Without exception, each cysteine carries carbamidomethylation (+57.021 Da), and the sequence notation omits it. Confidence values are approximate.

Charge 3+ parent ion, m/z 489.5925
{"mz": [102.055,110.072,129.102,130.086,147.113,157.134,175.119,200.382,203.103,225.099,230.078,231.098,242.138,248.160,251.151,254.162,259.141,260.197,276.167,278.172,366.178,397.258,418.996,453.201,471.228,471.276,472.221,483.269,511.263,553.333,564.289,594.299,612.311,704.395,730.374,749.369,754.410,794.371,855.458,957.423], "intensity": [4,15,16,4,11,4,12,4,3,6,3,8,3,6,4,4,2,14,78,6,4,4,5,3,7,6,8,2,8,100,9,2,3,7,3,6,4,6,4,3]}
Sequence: PRQETTEDIHIK
Estimated probability: 99%
Precursor error: +2.2 ppm; Share of listed intensity explained: 25%; Bond coverage: 8 of 11; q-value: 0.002; From protein: Peptidase, S41 family (TPHV1_300007, A0A0B7H0A6); Neutral mass: 1465.756 Da; Termini: one end was not made by the enzyme; Residues whose order the peaks leave open: P1-R2, Q3-E4, E7-D8
Explained peaks: 102.055: immonium E, 110.072: immonium H, 129.102: y1-H2O, 130.086: y1-NH3, 147.113: y1, 254.162: b2, 260.197: y2, 397.258: y3, 483.269: a4, 511.263: b4, 594.299: b5-H2O, 612.311: b5, 754.410: y6, 855.458: y7, 957.423: b8

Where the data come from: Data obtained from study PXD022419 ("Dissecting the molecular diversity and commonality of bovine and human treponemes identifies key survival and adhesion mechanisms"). Protease: trypsin. MS instrument: Q Exactive.